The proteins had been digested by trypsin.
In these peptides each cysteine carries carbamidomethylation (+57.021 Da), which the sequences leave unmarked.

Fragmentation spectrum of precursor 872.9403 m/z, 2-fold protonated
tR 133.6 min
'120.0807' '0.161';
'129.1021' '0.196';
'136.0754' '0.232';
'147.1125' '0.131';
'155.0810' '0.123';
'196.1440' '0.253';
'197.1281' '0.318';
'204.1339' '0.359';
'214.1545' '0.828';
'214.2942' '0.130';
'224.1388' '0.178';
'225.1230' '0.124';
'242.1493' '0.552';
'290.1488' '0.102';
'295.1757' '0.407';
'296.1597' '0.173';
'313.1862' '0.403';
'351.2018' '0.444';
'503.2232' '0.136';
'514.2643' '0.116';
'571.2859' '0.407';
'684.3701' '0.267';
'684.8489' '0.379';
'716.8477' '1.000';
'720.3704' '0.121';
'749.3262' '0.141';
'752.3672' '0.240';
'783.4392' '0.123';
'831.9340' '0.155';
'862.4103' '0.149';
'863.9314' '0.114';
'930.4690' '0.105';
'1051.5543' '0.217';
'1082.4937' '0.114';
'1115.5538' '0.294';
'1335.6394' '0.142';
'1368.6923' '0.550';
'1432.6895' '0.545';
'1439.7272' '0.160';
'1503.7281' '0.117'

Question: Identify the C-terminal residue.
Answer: Lysine, written K.

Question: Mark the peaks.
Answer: 147.1125 -> y1+, 204.1339 -> y2+, 351.2018 -> y3+, 514.2643 -> y4+, 571.2859 -> y5+, 684.3701 -> y6+, 783.4392 -> y7+, 930.4690 -> y8+, 1115.5538 -> y10+, 1335.6394 -> y12+, 1432.6895 -> y13+, 716.8477 -> y13++, 1503.7281 -> y14+, 752.3672 -> y14++, 242.1493 -> b2+, 313.1862 -> b3+, 129.1021 -> y1-H2O+, 1051.5543 -> y10-CH4SO+, 1368.6923 -> y13-CH4SO+, 684.8489 -> y13-CH4SO++, 1439.7272 -> y14-CH4SO+, 720.3704 -> y14-CH4SO++, 224.1388 -> b2-H2O+, 225.1230 -> b2-NH3+, 295.1757 -> b3-H2O+, 296.1597 -> b3-NH3+, 214.1545 -> a2+, 863.9314 -> precursor-H2O++, 155.0810 -> PG internal, 503.2232 -> PGYGQ internal, 120.0807 -> imm(F), 136.0754 -> imm(Y)

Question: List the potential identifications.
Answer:
1. QIAPGYGQM(ox)VLGYFGK - 99%